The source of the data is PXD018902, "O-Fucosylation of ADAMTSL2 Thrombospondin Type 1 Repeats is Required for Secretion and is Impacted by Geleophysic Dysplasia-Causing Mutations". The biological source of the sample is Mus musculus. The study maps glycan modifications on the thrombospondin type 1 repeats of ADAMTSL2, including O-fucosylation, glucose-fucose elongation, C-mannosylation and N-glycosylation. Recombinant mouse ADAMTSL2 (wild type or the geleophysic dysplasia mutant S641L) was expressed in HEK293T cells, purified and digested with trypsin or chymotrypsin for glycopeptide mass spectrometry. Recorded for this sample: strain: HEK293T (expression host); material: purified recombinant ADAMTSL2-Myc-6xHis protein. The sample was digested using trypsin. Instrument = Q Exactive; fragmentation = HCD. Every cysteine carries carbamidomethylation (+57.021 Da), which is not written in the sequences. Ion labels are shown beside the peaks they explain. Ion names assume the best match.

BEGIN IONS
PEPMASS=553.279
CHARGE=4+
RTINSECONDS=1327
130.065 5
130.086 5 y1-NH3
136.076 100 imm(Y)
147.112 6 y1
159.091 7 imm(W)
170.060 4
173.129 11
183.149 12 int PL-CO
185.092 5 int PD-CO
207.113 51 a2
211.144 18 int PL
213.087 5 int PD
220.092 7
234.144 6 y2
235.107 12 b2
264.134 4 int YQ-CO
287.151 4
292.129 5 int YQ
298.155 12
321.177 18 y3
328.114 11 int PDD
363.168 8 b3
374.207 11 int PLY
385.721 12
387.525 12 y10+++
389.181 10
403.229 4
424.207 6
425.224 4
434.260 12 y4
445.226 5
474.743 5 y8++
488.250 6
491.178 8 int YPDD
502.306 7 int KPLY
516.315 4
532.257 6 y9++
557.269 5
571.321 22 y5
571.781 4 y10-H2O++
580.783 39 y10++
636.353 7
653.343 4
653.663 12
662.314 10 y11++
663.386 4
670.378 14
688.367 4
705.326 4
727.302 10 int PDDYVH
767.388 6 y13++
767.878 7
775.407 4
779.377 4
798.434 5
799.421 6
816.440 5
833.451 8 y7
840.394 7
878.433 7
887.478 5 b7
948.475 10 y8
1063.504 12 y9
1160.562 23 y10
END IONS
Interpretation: AYQWKPLYPDDYVHISSK
Confidence: very high
Other contenders: none
Modified residues: none | Bond coverage: 13 of 17 | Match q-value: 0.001 | Protein: ADAMTS-like protein 2 (Adamtsl2, Q7TSK7) | Position in protein: 129-146 | Species: Mus musculus | Order not fixed by the main ion series: A1-Y2, W4-K5, P6-L7, Y12-V13